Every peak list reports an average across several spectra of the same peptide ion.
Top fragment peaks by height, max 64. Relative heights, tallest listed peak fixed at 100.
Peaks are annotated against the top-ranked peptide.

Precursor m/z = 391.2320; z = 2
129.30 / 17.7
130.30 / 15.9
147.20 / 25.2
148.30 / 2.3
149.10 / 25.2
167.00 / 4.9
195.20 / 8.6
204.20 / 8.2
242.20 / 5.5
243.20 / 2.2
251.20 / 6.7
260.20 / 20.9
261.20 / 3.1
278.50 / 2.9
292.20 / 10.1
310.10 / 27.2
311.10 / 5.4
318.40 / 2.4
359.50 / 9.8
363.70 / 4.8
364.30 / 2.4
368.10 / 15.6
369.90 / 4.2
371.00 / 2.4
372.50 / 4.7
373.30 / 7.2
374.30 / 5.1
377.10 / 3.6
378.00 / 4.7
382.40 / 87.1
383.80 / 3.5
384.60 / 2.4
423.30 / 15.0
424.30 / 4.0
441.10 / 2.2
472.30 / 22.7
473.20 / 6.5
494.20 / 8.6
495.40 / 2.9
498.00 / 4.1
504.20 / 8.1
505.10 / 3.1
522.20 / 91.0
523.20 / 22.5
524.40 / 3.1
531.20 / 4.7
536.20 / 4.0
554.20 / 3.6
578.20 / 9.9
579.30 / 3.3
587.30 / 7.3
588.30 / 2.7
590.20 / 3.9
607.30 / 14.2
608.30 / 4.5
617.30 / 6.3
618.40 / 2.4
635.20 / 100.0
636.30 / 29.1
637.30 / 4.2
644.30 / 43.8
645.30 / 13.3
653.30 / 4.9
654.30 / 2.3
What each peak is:
635.20	b_6+
522.20	b_5+
382.40	precursor-H2O++
644.30	y_6+
636.30	b_6+ iso1
310.10	b_3+
147.20	y_1+
472.30	y_4+
523.20	b_5+ iso1
260.20	y_2+
423.30	b_4+
645.30	y_6+ iso1
292.20	b_3-H2O+
359.50	y_3+
195.20	b_2+
504.20	b_5-H2O+
587.30	y_5+
473.20	y_4+ iso1
617.30	b_6-H2O+
242.20	y_2-H2O+
167.00	a_2+
424.30	b_4+ iso1
505.10	b_5-H2O+ iso1
588.30	y_5+ iso1
618.40	b_6-H2O+ iso1
Rank 1: HGDIVIK (prob. 99%)
Modified residues: none; Formula: C35H60N10O10; Calculated mass: 780.4494 Da; Matched intensity: 71%; Bonds covered: 6 of 6; Order not shown by the fragments: none

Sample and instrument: The sample is from Escherichia coli. Fragmentation: CID. Fragments were measured at unit resolution, so match them within 0.5 m/z.